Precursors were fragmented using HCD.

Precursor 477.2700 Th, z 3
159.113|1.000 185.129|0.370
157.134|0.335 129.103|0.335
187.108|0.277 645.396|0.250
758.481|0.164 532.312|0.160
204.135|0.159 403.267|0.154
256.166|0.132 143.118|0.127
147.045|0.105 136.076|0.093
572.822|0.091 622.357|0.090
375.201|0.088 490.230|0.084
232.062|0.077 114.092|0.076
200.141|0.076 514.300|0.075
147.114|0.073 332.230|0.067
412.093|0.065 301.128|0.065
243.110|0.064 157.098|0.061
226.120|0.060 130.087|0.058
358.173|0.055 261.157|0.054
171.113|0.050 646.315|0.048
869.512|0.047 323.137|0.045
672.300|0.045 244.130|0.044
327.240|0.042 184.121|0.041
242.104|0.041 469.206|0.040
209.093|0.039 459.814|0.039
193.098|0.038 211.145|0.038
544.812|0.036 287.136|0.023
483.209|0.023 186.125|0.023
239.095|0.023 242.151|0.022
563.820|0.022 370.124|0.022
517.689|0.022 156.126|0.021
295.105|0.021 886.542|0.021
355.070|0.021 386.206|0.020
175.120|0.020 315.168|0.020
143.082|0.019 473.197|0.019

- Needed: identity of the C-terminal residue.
  K (lysine).

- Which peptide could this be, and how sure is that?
  SVVGSNQLIEAKGK 90%

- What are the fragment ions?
  147.114 y(1) +K
204.135 y(2) +G
332.230 y(3) +K
403.267 y(4) +A
532.312 y(5) +E
645.396 y(6) +I
758.481 y(7) +L
886.542 y(8) +Q
572.822 y(11)++ +GSN
622.357 y(12)++ +V
187.108 b(2) +SV
129.103 y(1)-H2O
130.087 y(1)-NH3
186.125 y(2)-H2O
514.300 y(5)-H2O
869.512 y(8)-NH3
563.820 y(11)-H2O++
159.113 a(2)
157.098 int(VG)
200.141 int(AK)
226.120 int(VGS-H2O)
242.151 int(QL)
243.110 int(NQ)
244.130 int(VGS)
256.166 int(VVG)
358.173 int(VGSN)
386.206 int(EAKG)

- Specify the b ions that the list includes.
  b2.

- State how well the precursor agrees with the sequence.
  m/z calculated: 477.2718. Resulting error: -3.8 ppm.